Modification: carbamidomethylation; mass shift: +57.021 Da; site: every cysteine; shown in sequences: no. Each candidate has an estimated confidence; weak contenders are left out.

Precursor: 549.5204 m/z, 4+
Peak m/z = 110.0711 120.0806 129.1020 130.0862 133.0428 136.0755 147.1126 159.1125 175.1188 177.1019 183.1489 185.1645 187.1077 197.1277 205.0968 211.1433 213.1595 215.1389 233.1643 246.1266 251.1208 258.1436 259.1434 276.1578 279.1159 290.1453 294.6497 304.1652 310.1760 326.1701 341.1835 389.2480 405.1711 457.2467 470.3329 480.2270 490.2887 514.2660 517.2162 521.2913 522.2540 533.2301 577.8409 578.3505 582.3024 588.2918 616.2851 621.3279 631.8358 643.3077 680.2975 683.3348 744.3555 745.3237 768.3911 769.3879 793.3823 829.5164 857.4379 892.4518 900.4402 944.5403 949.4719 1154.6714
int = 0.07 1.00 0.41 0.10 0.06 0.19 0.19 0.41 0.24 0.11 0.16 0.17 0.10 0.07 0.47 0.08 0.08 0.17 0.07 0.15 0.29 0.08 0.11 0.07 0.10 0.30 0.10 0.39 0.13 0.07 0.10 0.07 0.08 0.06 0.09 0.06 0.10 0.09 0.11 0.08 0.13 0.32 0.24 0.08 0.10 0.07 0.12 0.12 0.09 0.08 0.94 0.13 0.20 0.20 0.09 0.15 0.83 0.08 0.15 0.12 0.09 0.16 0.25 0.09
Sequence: CLDAVVSTRHEMLPEFYK (high, 90%)
Backbone bonds with an ion: 5 of 17; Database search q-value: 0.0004
Peak identities:
147.1126 → y1+
310.1760 → y2+
457.2467 → y3+
683.3348 → y5+
769.3879 → y12++
129.1020 → y1-H2O+
130.0862 → y1-NH3+
588.2918 → y9-H2O++
133.0428 → a1+
246.1266 → a2+
110.0711 → Imm-H
120.0806 → Imm-F
136.0755 → Imm-Y
Probably mixed in: FGVLFQDDR (2+), giving y1+ 175.1188, b2+ 205.0968, y2+ 290.1453, b3+ 304.1652, y3+ 405.1711, y4+ 533.2301, y5+ 680.2975, y6+ 793.3823, y7+ 892.4518, y8+ 949.4719

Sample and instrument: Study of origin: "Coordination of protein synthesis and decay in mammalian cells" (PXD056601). The sample was prepared from Mus musculus. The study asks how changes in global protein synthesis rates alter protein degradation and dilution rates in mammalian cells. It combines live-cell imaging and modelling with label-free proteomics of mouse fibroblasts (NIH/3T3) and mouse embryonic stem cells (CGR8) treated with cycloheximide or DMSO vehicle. The digest was prepared with trypsin. Fragmentation: HCD; instrument: Orbitrap Exploris 480.